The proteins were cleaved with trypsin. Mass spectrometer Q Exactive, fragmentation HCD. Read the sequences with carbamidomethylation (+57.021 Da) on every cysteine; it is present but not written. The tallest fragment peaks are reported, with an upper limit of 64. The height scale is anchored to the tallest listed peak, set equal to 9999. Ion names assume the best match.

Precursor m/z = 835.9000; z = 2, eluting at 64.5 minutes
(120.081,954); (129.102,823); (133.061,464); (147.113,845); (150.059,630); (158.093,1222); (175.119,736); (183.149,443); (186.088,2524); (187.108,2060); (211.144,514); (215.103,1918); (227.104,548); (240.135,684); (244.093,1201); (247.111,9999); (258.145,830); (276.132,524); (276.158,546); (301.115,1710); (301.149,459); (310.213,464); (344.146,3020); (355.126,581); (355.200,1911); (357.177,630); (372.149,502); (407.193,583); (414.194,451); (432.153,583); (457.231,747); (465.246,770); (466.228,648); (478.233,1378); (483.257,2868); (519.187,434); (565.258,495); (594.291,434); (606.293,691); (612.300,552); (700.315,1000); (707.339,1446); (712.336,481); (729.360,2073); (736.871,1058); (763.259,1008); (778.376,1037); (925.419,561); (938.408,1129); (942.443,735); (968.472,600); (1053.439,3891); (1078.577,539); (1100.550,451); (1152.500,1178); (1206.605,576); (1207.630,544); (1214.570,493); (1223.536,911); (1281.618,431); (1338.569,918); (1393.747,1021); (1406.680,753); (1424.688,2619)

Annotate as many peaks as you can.
150.06 -> y1 | 187.11 -> a2 | 215.10 -> b2 | 247.11 -> y2 | 344.15 -> b3 | 355.20 -> internal PEK | 357.18 -> internal ELN | 457.23 -> b4 | 483.26 -> internal PEKQ | 700.32 -> b6 | 712.34 -> y6-NH3 | 729.36 -> y6 | 925.42 -> b8-NH3 | 942.44 -> b8 | 1214.57 -> y10 | 1406.68 -> b12-H2O | 1424.69 -> b12

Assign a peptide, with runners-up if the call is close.
1) DVELNELEPEKQPM (very high)

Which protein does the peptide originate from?
Amino acid transporter heavy chain SLC3A2 (Slc3a2, P10852), residues 11 to 24.

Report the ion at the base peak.
That's y2 at m/z 247.111, in other words the last 2 residues (PM), charge 1+.

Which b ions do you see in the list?
b2, b3, b4, b6, b8 and b12.

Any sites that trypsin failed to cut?
Missed cleavages: 1; C-terminal to K11.